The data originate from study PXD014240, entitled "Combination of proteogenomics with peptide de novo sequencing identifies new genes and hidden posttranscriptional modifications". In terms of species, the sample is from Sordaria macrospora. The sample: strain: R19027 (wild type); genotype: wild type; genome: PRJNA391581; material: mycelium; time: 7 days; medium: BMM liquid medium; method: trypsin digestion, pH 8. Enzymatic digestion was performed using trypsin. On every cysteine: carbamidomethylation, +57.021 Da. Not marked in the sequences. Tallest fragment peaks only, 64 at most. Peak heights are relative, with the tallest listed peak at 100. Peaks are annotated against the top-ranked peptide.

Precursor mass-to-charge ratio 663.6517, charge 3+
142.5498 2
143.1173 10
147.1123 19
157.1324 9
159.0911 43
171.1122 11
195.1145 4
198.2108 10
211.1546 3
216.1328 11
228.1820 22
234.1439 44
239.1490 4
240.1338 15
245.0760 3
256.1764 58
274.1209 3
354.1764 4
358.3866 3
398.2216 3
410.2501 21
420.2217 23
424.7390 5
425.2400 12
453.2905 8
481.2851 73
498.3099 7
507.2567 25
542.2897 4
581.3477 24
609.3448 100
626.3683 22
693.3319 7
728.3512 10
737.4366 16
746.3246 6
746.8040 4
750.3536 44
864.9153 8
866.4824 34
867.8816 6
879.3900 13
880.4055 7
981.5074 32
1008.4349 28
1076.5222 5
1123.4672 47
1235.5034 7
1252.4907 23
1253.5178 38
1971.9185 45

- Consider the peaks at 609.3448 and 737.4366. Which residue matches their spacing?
  A difference of 128.0918 is observed; it matches lysine (K), residue mass 128.0950.

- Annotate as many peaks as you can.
  147.1123  y1 +K
234.1439  y2 +S
420.2217  y3 +W
507.2567  y4 +S
693.3319  y5 +W
750.3536  y6 +G
879.3900  y7 +E
1008.4349  y8 +E
1123.4672  y9 +D
1252.4907  y10 +E
256.1764  b2 +RV
410.2501  b4 +PG
481.2851  b5 +A
609.3448  b6 +Q
737.4366  b7 +K
866.4824  b8 +E
981.5074  b9 +D
216.1328  y2-H2O
746.3246  y12-NH3++
239.1490  b2-NH3
424.7390  b8-H2O++
228.1820  a2
453.2905  a5
581.3477  a6
245.0760  internal ED
354.1764  internal PGAQ
159.0911  W immonium

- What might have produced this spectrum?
  RVPGAQKEDEEGWSWSK, probability 0.99

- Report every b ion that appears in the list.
  b2, b4, b5, b6, b7, b8 and b9.

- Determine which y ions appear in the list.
  y1, y2, y3, y4, y5, y6, y7, y8, y9 and y10.

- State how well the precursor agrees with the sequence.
  The error is -2.8 ppm, given a calculated m/z of 663.6535.

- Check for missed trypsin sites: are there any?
  Missed sites: 2, after R1 and K7.